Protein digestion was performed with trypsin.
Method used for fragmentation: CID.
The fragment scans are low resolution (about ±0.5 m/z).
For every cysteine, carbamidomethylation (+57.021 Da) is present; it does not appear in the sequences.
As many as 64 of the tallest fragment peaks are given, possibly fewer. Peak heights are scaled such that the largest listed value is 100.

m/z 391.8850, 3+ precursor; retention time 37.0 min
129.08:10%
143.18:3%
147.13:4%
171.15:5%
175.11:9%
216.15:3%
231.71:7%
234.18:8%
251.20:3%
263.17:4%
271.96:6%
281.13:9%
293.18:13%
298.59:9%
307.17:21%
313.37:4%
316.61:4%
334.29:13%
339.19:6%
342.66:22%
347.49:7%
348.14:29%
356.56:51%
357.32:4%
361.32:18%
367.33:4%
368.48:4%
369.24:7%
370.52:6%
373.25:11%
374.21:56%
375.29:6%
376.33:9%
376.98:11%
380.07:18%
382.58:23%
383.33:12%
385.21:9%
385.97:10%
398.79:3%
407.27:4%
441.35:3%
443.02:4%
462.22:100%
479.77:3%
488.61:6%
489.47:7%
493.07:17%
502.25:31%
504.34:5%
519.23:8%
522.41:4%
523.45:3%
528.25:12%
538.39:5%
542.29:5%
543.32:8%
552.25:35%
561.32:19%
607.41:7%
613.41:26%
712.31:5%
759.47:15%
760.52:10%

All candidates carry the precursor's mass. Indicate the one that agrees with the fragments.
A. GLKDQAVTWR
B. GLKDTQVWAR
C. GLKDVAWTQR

(A)
Matched b and y ions: 17 for A, 5 for B and 5 for C.

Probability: 0.99
Interpreted peaks:
143.18,a2
171.15,b2
175.11,y1
281.13,b3-H2O or y4^2
307.17,b6^2
356.56,b7^2
361.32,y2
373.25,y9^3
385.97,p-H2O^3
407.27,b8^2
462.22,y3
502.25,y8^2
542.29,b5
561.32,y4
613.41,b6